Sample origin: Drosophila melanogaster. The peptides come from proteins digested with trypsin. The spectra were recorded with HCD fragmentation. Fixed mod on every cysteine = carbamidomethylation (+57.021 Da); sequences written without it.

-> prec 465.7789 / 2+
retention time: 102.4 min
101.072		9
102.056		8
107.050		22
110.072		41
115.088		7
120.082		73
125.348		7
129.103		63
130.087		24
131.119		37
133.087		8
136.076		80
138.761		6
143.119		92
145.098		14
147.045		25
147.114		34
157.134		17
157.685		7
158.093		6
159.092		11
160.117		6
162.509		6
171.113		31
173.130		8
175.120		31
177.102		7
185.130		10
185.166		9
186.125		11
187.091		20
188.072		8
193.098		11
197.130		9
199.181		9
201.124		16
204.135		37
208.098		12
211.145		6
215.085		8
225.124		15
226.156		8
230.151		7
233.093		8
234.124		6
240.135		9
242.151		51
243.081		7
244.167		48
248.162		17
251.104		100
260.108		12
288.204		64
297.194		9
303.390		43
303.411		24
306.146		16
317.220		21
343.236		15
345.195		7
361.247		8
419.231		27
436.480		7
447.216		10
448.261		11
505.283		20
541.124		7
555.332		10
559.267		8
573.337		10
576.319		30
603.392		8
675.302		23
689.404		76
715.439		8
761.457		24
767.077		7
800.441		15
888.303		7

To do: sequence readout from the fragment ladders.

With m/z 465.7789 and charge 2+, the precursor has a neutral mass of 929.543 Da.

y ladder, read from the C-terminal end, beginning with water plus a proton (19.018):
y1 147.114: +128.096 = K
y2 204.135: +57.021 = G
y3 317.220: +113.085 = L/I
y4 448.261: +131.041 = M
y5 505.283: +57.022 = G
y6 576.319: +71.036 = A
y7 689.404: +113.085 = L/I
Interval from the last y ion to the full peptide (MH+): 241.15 = perhaps L/I + Q (order unknown)

These steps get as far as [gap 241.15]LAGMLGK, leaving the gaps open. Leu and Ile weigh the same, so both are written L.

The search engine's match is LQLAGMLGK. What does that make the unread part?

LQ weighs 241.143, for the gap of 241.15.
The peptide's calculated mass is 929.537 Da.

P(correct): 99%
Ions assigned:
y7: 689.404
y1-H2O: 129.103
b2: 242.151
y2: 204.135
y1: 147.114
y6: 576.319
y1-NH3: 130.087
y3: 317.220
y5: 505.283
b2-NH3: 225.124
y8-NH3: 800.441
internal-AGM: 260.108
y4: 448.261
y2-H2O: 186.125
imm(Q): 101.072